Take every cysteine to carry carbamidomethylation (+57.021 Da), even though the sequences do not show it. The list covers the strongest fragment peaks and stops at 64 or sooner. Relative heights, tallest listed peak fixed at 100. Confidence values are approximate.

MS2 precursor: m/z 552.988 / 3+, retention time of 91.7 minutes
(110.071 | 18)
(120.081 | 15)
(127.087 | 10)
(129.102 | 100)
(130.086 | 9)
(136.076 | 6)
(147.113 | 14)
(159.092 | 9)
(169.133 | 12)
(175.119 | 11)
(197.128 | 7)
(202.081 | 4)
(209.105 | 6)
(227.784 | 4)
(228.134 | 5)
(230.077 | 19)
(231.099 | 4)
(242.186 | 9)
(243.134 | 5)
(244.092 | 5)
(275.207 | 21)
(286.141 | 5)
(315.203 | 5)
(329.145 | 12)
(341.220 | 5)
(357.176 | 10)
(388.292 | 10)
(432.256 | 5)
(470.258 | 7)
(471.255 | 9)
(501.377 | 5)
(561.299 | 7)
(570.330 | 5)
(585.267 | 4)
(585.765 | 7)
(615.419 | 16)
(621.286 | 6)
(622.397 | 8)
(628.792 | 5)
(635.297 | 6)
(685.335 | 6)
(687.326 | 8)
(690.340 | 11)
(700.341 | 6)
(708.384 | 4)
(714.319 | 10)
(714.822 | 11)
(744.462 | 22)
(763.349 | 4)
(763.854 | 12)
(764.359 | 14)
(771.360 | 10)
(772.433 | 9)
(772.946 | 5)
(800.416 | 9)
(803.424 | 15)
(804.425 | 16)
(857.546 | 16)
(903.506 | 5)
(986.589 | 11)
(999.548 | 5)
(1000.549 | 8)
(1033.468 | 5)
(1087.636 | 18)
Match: IKNDVTELENLIKK, firm
Modified residues: none | Formula: C73H129N19O24 | Intensity explained: 48% | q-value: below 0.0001 | From protein: Swi5-dependent recombination DNA repair protein 1 homolog (Sfr1, Q8BP27) | Residues: 254-267 | Protein's organism: Mus musculus | Order not fixed by the main ion series: N3-D4
What each peak is: 147.113 (y1), 275.207 (y2), 388.292 (y3), 501.377 (y4), 615.419 (y5), 744.462 (y6), 857.546 (y7), 986.589 (y8), 1087.636 (y9), 708.384 (y12(2+)), 772.433 (y13(2+)), 242.186 (b2), 471.255 (b4), 570.330 (b5), 800.416 (b7), 129.102 (y1-H2O), 130.086 (y1-NH3), 329.145 (int. NDV), 341.220 (int. NLI), 357.176 (int. LEN), 470.258 (int. LENL)
Likely interfering peptide: VWAHYEERPVEEVMPVLEEKER/5 at m/z 551.68, with 175.119 (y1), 432.256 (y3), 561.299 (y4), 690.340 (y5), 803.424 (y6), 999.548 (y8)

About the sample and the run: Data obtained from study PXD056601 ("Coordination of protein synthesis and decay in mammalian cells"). The sample material stems from Mus musculus. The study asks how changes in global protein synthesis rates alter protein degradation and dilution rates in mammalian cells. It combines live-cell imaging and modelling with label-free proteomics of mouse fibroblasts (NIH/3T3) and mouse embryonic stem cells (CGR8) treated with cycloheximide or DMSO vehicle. Digestion of the proteins employed trypsin. Data were collected with HCD fragmentation on Orbitrap Exploris 480.